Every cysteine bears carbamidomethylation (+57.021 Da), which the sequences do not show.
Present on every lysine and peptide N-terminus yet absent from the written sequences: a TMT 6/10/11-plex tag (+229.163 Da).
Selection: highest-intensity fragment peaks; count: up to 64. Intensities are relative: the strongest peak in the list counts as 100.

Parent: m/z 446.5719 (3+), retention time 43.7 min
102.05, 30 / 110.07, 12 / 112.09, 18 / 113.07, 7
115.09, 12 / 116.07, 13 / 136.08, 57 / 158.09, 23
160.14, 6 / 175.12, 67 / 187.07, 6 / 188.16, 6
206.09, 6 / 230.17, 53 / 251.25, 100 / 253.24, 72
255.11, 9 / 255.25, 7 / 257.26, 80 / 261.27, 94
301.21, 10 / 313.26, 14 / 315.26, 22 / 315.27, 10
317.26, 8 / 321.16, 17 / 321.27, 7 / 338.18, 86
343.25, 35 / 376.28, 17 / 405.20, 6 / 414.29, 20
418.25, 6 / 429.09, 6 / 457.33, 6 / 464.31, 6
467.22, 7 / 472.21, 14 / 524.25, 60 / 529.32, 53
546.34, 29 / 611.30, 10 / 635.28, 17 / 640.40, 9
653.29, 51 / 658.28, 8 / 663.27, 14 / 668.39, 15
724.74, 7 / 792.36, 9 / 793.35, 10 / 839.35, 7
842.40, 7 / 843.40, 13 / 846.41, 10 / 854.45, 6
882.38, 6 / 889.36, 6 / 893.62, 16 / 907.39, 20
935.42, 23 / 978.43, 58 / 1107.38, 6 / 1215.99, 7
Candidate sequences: {"IADREGEYR": 0.99}
Modifications: only the fixed ones | Monoisotopic mass: 1336.6938 Da | Share of listed intensity explained: 51% | Order not fixed by the main ion series: none
Fragment annotation: 102.05 immonium E; 112.09 immonium R-NH3; 136.08 immonium Y; 158.09 y1-NH3; 175.12 y1; 187.07 AD internal; 230.17 intact tag; 315.26 a1; 321.16 y2-NH3; 338.18 y2; 343.25 b1; 405.20 y6++; 414.29 b2; 467.22 y3; 472.21 ADRE internal; 524.25 y4; 529.32 b3; 635.28 y5-H2O; 653.29 y5; 668.39 b4-NH3; 792.36 y6-NH3; 907.39 y7-NH3; 978.43 y8-NH3

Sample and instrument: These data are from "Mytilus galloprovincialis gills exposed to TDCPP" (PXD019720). Source species: Mytilus galloprovincialis. Sample details: run type: fraction series; material: gills; mixed conditions: control, solvent control (acetone) and TDCPP 10 µg/L at 7 and 28 days; extract: high pH reversed-phase peptide fraction; fraction: fraction 1. Proteolysis was carried out with trypsin. The peptides were measured on LTQ Orbitrap Elite.